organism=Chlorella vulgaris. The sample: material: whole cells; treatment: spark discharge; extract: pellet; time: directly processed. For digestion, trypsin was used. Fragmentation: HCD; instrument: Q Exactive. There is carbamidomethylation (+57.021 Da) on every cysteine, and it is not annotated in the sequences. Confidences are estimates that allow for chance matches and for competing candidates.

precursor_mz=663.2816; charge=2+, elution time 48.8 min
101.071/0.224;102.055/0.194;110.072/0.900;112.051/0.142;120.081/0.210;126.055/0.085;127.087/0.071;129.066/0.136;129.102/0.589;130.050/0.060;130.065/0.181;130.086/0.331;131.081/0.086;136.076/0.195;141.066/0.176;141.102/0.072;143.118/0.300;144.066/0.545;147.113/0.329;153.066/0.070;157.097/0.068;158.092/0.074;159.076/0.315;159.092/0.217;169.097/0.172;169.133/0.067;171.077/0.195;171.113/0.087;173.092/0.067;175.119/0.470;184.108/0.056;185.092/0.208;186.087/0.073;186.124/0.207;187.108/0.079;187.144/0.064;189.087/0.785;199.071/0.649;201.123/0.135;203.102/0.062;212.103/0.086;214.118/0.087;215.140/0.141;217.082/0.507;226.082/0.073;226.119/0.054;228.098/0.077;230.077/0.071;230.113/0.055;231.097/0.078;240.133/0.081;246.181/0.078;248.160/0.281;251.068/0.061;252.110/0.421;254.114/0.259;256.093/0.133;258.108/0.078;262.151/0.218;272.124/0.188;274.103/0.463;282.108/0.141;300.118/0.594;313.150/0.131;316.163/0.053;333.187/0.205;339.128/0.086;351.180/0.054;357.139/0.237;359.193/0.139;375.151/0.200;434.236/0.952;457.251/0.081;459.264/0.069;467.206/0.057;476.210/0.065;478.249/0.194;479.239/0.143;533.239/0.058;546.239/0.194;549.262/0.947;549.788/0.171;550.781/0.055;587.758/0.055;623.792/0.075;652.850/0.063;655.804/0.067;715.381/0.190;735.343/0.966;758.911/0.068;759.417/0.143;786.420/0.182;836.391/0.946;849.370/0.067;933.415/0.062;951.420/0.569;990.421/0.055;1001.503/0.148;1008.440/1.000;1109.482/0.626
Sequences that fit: {"DTTGDTWDTASR": "99%"}
Modified residues: none
Molecular formula: C53H80N16O24
Backbone bonds with an ion: 10 of 11
Order not shown by the fragments: D1-T2
Labelled peaks: TG-CO internal = 131.081 | TG-H2O internal = 141.066 | y1-NH3 = 158.092 | TG internal = 159.076 | Imm-W = 159.092 | TA internal = 173.092 | y1 = 175.119 | TT-H2O internal = 185.092 | a2 = 189.087 | b2-H2O = 199.071 | TT internal = 203.102 | b2 = 217.082 | TGD-H2O internal = 256.093 | y2 = 262.151 | TGD internal = 274.103 | b3-H2O = 300.118 | y3-NH3 = 316.163 | y3 = 333.187 | b4-H2O = 357.139 | b4 = 375.151 | y4 = 434.236 | y8-H2O^2 = 467.206 | y8^2 = 476.210 | y10-H2O^2 = 546.239 | y5 = 549.262 | y6 = 735.343 | y7 = 836.391 | y8-H2O = 933.415 | y8 = 951.420 | y9-H2O = 990.421 | y9 = 1008.440 | y10 = 1109.482